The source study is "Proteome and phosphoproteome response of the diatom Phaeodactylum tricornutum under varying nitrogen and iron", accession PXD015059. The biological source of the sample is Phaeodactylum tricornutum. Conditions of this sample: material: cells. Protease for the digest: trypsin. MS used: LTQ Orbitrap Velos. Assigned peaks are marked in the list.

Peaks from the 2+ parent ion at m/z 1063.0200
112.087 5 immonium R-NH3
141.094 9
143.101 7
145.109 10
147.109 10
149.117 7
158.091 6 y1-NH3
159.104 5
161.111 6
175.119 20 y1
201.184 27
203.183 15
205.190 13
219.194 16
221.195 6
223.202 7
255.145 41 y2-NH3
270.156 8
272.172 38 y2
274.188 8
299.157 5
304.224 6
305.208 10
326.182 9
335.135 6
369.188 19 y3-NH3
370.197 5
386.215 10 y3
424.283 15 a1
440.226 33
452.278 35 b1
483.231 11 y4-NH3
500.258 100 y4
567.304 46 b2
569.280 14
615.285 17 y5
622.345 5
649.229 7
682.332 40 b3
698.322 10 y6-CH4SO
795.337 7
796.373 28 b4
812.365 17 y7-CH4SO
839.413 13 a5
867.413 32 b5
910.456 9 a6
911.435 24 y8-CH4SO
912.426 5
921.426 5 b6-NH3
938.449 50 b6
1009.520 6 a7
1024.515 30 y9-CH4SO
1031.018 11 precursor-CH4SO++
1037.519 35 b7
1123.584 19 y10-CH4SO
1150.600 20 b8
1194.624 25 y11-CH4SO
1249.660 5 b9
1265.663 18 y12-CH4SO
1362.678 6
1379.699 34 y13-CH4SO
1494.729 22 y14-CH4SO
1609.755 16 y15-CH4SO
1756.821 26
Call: [iTRAQ8plex]-FDDNAAVIVNM[Oxidation]DNNPR
Confidence in the match: firm, 99%
Other possibilities: none
Mods: an iTRAQ 8-plex tag on the N-terminus and oxidation on M11; Precursor error: +2.0 ppm; Share of listed intensity explained: 74%; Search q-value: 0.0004; Precursor neutral mass: 2124.025 Da